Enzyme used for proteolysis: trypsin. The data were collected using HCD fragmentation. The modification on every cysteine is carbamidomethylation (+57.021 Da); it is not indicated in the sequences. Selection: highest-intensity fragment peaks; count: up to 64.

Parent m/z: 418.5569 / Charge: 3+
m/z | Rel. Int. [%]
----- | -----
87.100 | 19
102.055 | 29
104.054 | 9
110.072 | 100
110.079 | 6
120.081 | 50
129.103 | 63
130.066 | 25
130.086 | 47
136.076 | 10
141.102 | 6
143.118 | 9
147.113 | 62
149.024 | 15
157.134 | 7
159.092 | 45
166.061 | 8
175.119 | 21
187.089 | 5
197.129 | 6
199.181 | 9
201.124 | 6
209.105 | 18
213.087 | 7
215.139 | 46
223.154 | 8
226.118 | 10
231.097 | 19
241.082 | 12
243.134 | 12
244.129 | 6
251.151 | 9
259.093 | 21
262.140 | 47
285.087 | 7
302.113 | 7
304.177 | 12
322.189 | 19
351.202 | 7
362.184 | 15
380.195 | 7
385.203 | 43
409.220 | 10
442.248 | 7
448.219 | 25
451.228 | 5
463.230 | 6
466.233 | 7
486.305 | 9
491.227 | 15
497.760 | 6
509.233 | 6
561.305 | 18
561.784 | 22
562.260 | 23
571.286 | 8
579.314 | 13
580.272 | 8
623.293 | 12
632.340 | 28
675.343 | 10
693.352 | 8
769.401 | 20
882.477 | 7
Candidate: LEELHALWDK
Posterior probability: 0.99
Modified residues: none
Formula: C58H88N14O17
Calculated mass: 1252.6452 Da
Precursor error: +2.9 ppm
Backbone bonds with an ion: 8 of 9
Residues the ladder does not order: L1-E2
Identified fragments: 110.072 (imm. H); 129.103 (y1-H2O); 147.113 (y1); 130.086 (y1-NH3); 262.140 (y2); 215.139 (a2); 159.092 (imm. W); 385.203 (y6++); 102.055 (imm. E); 632.340 (y5); 448.219 (y3); 561.784 (y9-H2O++); 259.093 (internal EE); 769.401 (y6); 322.189 (internal LHA); 231.097 (internal EE-CO); 209.105 (internal HA); 561.305 (y4); 362.184 (internal ELH-H2O); 243.134 (b2); 241.082 (internal EE-H2O); 675.343 (b6-H2O); 251.151 (internal LH); 693.352 (b6); 223.154 (internal LH-CO); 380.195 (internal ELH); 882.477 (y7); 302.113 (internal WD); 509.233 (internal EELH); 244.129 (y2-H2O); 451.228 (internal ELHA)